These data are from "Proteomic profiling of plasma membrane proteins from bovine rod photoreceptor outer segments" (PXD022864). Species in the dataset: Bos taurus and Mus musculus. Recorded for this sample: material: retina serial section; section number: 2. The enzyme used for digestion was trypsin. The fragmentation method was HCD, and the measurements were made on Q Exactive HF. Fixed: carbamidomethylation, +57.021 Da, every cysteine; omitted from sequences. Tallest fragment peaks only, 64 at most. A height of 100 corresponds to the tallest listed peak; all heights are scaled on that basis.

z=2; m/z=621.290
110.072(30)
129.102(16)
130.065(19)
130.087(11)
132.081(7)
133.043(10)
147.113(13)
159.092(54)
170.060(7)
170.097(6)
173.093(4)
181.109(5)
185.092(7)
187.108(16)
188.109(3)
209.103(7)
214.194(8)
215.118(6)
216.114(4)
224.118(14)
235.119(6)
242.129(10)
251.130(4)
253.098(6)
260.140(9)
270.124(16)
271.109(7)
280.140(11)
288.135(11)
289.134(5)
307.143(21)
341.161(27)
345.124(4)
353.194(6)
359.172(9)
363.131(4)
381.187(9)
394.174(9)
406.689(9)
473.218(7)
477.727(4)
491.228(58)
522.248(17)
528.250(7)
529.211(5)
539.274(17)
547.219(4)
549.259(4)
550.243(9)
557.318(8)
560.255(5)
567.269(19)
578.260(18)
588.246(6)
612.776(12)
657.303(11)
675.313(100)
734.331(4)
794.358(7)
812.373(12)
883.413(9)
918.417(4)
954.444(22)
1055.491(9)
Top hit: WTAAHPSPSCK
Reliability: firm
Mods: only the fixed ones | Molecular formula: C54H80N16O16S | Theoretical neutral mass: 1240.5659 Da | Bonds covered: 10 of 10 | From protein: Retinal-specific phospholipid-transporting ATPase ABCA4 (Abca4, O35600) | Position in protein: 1478-1488 | Precursor neutral mass: 1240.565 Da | Order taken from the database: none
Ions assigned: {"147.113": "y1", "307.143": "y2", "394.174": "y3", "491.228": "y4", "578.260": "y5", "675.313": "y6", "812.373": "y7", "406.689": "y7++", "883.413": "y8", "954.444": "y9", "477.727": "y9++", "1055.491": "y10", "528.250": "y10++", "288.135": "b2", "359.172": "b3", "567.269": "b5", "129.102": "y1-H2O", "130.087": "y1-NH3", "289.134": "y2-H2O", "473.218": "y4-H2O", "560.255": "y5-H2O", "657.303": "y6-H2O", "794.358": "y7-H2O", "270.124": "b2-H2O", "341.161": "b3-H2O", "549.259": "b5-H2O", "260.140": "a2", "539.274": "a5", "612.776": "precursor-NH3++", "173.093": "int TA", "181.109": "int AH-CO", "185.092": "int PS", "209.103": "int AH", "235.119": "int HP", "280.140": "int AAH", "345.124": "int PSC", "381.187": "int TAAH", "529.211": "int PSPSC", "110.072": "immonium H", "133.043": "immonium C(cam)", "159.092": "immonium W"}